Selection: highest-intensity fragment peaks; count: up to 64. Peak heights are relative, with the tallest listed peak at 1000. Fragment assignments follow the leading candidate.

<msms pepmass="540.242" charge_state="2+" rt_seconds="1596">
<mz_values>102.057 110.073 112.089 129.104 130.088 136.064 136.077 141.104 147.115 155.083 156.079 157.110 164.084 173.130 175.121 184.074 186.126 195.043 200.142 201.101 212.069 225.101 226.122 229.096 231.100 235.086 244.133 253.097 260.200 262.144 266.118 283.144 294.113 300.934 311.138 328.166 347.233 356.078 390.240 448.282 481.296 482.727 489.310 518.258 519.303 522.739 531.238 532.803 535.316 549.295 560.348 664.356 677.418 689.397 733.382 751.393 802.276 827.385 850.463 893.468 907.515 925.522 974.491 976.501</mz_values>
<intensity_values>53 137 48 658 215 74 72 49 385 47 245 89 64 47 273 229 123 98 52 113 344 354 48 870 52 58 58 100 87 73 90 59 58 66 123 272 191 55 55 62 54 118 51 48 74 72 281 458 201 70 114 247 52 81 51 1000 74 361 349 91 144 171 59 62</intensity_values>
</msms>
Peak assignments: 147.12: y1 +K, 260.20: y2 +I, 347.23: y3 +S, 549.30: y5 +SD, 827.39: y7 +YD, 482.73: y8²⁺ +H, 253.10: b2 +N[+0.9840]H, 129.10: y1-H2O, 130.09: y1-NH3, 235.09: b2-H2O, 802.28: b7-H2O, 225.10: a2, 531.24: precursor-H2O²⁺, 110.07: immonium H, 136.08: immonium Y
Best match: N[+0.9840]HYDSDSIK
Conf.: very strong
Modified residues: deamidation on N1
Calculated monoisotopic mass: 1078.4567 Da
Backbone bonds with an ion: 6 of 8
Residues the ladder does not order: Y3-D4, S5-D6

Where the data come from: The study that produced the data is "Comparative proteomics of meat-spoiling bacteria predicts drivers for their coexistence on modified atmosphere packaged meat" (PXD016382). Experimental condition: material: bacterial cells; medium: meat simulation medium; time: exponential growth phase. The sample was digested using trypsin. The fragmentation method was HCD, and the measurements were made on Q Exactive HF-X.